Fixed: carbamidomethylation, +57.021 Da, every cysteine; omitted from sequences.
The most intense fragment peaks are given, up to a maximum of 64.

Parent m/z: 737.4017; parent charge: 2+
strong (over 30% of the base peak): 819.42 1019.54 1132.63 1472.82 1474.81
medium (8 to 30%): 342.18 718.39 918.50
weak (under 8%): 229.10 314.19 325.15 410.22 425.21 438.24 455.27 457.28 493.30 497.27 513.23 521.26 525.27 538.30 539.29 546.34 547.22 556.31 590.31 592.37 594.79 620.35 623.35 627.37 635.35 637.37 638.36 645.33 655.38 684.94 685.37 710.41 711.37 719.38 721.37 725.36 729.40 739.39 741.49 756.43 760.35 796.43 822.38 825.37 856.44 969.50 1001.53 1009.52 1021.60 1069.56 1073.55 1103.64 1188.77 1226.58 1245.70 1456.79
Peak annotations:
- y7, 718.39
- y8, 819.42
- y8^2+, 410.22
- y9, 918.50
- y10, 1019.54
- y11, 1132.63
- y12, 1245.70
- y12^2+, 623.35
- b2, 229.10
- b3, 342.18
- b4, 455.27
- b5, 556.31
- b6, 655.38
- b7, 756.43
- y4-18, 457.28
- y10-18, 1001.53
- b3-17, 325.15
- b4-17, 438.24
- b5-18, 538.30
- b5-17, 539.29
- b6-18, 637.37
- b6-17, 638.36
- b7-17, 739.39
- b8-17, 796.43
- a3, 314.19
Sequence: NNLITVTGDASQIK
Posterior probability: 90%
Modifications: none
Molecular formula: C62H108N18O23
Calculated mass: 1472.7835 Da
Mass error: +3.6 ppm
Share of listed intensity explained: 68%
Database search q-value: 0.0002
Observed mass: 1472.789 Da

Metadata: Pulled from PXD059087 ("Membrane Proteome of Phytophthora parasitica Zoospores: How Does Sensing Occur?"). The sample analysed here came from Phytophthora nicotianae. The sample: material: zoospore flagella membrane fraction; time: zoospore stage; medium: V8 liquid medium, then 2% water agar for 7 days, zoospores released in water; extract: membrane-enriched (Mem-PER), SDS-PAGE gel band in-gel tryptic digest. Protease for the digest: trypsin. The mass spectrometer used for acquisition was timsTOF Pro.